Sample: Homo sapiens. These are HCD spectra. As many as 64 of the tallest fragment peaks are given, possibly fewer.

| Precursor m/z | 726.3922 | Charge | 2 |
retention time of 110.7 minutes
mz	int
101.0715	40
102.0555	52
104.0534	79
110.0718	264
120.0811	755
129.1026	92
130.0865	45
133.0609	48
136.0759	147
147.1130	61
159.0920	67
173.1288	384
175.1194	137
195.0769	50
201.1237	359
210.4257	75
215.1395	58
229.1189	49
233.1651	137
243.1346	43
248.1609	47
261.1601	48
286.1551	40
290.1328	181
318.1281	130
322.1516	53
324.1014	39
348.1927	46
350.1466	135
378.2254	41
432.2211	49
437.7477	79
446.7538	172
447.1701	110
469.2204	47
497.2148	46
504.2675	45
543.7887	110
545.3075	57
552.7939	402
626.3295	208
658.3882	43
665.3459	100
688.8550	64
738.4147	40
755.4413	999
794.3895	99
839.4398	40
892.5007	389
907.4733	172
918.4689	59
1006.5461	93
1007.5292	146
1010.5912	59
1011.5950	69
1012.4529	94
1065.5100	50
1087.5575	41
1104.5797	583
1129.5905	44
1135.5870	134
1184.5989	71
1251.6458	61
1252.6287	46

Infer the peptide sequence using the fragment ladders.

In neutral form, the 2+ precursor at m/z 726.3922 has a mass of 1450.770 Da.

We read the y series from the C-terminus, starting from water plus a proton (19.018):
y1 175.1194: +156.1016 = R
y3 432.2211: +257.1017 = a gap that may be A + W, or C(+57.02) + P, or E + Q (this step gives no order)
y4 545.3075: +113.0864 = L/I
y5 658.3882: +113.0807 = L/I
y6 755.4413: +97.0531 = P
y7 892.5007: +137.0594 = H
y8 1007.5292: +115.0285 = D
y9 1104.5797: +97.0505 = P
y10 1251.6458: +147.0661 = F
Gap between the last y ion and the whole peptide (MH+): 200.13 = a gap that may be L/I + S, or T + V (this step gives no order)

Start at 1.007 (a proton) and follow the b series from the N-terminus:
b2 201.1237: +200.1164 = a gap that may be L/I + S, or T + V (this step gives no order)
b3 348.1927: +147.0690 = F
b(n) 794.3895: +446.1968 = unidentified residues
b(n) 907.4733: +113.0838 = L/I

Combined: <200.1164>FPDHPLL<257.1017>R. These steps give only the mass of each gap. Read L as L or I.

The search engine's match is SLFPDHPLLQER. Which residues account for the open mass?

200.1164 = SL (calculated 200.116)
257.1017 = QE (calculated 257.101)
Whole peptide: calculated 1450.757 Da, measured 1450.770.

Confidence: highly likely
Fragment ions: imm. Q = 101.0715, imm. E = 102.0555, imm. H = 110.0718, imm. F = 120.0811, a2 = 173.1288, y1 = 175.1194, b2 = 201.1237, int(LF-CO) = 233.1651, int(LF) = 261.1601, y2-H2O = 286.1551, b3 = 348.1927, int(PDH) = 350.1466, y6++ = 378.2254, y3 = 432.2211, y7-H2O++ = 437.7477, y7++ = 446.7538, int(FPDH) = 497.2148, y8++ = 504.2675, y9-H2O++ = 543.7887, y4 = 545.3075, y9++ = 552.7939, y10++ = 626.3295, y5 = 658.3882, y6-NH3 = 738.4147, y6 = 755.4413, b7 = 794.3895, y7 = 892.5007, b8 = 907.4733, y8 = 1007.5292, y9-NH3 = 1087.5575, y9 = 1104.5797, y10 = 1251.6458